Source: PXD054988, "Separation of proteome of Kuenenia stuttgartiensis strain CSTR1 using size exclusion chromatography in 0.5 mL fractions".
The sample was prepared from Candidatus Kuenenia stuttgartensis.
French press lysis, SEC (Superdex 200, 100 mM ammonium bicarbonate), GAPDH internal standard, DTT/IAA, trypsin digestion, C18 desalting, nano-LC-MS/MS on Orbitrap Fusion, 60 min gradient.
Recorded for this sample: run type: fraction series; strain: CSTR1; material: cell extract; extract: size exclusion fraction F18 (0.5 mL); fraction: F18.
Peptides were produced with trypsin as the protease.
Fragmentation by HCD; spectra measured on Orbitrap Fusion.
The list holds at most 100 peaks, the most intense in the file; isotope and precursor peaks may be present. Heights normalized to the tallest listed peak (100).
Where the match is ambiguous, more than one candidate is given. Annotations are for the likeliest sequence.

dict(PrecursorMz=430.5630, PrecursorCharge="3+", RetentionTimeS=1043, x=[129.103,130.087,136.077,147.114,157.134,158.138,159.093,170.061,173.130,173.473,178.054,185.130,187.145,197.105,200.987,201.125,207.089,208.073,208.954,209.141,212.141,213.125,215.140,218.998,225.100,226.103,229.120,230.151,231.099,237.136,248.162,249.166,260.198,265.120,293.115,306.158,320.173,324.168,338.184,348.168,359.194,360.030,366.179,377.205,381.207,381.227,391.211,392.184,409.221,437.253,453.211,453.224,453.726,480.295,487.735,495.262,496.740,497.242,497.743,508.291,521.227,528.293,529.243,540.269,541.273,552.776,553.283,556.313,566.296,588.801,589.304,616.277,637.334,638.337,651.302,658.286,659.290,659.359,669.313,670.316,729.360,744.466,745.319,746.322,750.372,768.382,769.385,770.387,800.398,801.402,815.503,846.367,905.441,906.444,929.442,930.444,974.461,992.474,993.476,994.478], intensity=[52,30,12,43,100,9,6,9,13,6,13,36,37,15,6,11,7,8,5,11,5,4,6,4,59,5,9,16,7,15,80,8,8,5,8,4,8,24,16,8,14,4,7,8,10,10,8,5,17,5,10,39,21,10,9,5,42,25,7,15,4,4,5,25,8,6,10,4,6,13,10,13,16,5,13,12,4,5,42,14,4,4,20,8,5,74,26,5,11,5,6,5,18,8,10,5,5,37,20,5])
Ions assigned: 147.114 = y1 +K, 248.162 = y2 +T, 377.205 = y3 +E, 540.269 = y4 +Y, 669.313 = y5 +E, 768.382 = y6 +V, 905.441 = y7 +H, 453.224 = y7++, 992.474 = y8 +S, 496.740 = y8++, 553.283 = y9++ +I, 588.801 = y10++ +A, 185.130 = b2 +IA, 129.103 = y1-H2O, 130.087 = y1-NH3, 230.151 = y2-H2O, 359.194 = y3-H2O, 651.302 = y5-H2O, 750.372 = y6-H2O, 974.461 = y8-H2O, 487.735 = y8-H2O++, 157.134 = a2, 173.130 = int. IS-CO, 197.105 = int. SH-CO, 201.125 = int. IS, 207.089 = int. SH-H2O, 209.141 = int. HV-CO, 225.100 = int. SH, 229.120 = int. VE, 231.099 = int. ET, 237.136 = int. HV, 265.120 = int. EY-CO, 293.115 = int. EY, 306.158 = int. SHV-H2O, 320.173 = int. ISH-H2O, 324.168 = int. SHV, 338.184 = int. ISH, 348.168 = int. HVE-H2O, 366.179 = int. HVE, 392.184 = int. VEY, 409.221 = int. AISH, 437.253 = int. ISHV, 453.211 = int. SHVE, 521.227 = int. VEYE, 529.243 = int. HVEY, 136.077 = imm Y, 158.138 = a2 isotope, 226.103 = int. SH isotope, 249.166 = y2 isotope, 453.726 = y7++ isotope, 497.242 = y8++ isotope, 497.743 = y8++ 2nd isotope, 541.273 = y4 isotope, 589.304 = y10++ isotope, 670.316 = y5 isotope, 769.385 = y6 isotope, 770.387 = y6 2nd isotope, 906.444 = y7 isotope, 993.476 = y8 isotope, 994.478 = y8 2nd isotope
Assignment: IAISHVEYETK (prob. 0.99)
Modifications: none; Molecular formula: C58H92N14O19; Mass error: +0.7 ppm; Matched intensity: 78%; Bonds covered: 10 of 10; Measured neutral mass: 1288.667 Da; Cleavage: one end was not made by the enzyme; Stretches of unproven order: none